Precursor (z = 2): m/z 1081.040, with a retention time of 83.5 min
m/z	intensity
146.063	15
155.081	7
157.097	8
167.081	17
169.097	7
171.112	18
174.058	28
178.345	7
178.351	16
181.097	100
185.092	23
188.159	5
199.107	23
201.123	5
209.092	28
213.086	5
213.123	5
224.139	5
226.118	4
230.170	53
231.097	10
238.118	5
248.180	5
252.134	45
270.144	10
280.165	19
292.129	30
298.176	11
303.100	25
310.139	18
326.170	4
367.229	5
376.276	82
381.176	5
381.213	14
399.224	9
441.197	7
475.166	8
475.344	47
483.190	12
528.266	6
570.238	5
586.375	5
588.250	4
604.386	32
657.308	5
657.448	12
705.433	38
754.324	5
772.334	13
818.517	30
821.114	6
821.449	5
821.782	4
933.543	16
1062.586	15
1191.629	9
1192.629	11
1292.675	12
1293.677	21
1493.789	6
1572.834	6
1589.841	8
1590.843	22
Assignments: y1 (376.276), cleaved tag (230.170), y2 (475.344), internal-PTA-H2O (252.134), y4 (705.433), y3 (604.386), y5 (818.517), b1 (174.058), b2 (303.100), internal-PSL-H2O (280.165), y6 (933.543), a1 (146.063), y7 (1062.586), b4-H2O (483.190), y9 (1292.675), internal-PSL (298.176), y8 13C (1192.629), internal-PTA (270.144), internal-PSLT (399.224), y8 (1191.629), internal-TEED (475.166), y12 (1589.841), internal-PSLTE (528.266), y3-H2O (586.375), internal-PSLTEE (657.308)
Possible sequences:
- [+42.0106]-MEPTAPSLTEEDLTEVK[+229.1629] (confidence 99%)
Formula: C90[13C]4H154N19[15N]O35S
Calculated monoisotopic mass: 2160.0711 Da
Cleavages seen: 12 of 16
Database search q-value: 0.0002
Source protein: B-cell lymphoma/leukemia 10 (BCL10, O95999)
Location: 1-17
Residues whose order the peaks leave open: P3-A5, P6-L8

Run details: Organisms in this study: Homo sapiens and Mus musculus. Proteolytic enzyme: trypsin. The peptide ions were fragmented by HCD; the mass spectrometer was LTQ Orbitrap.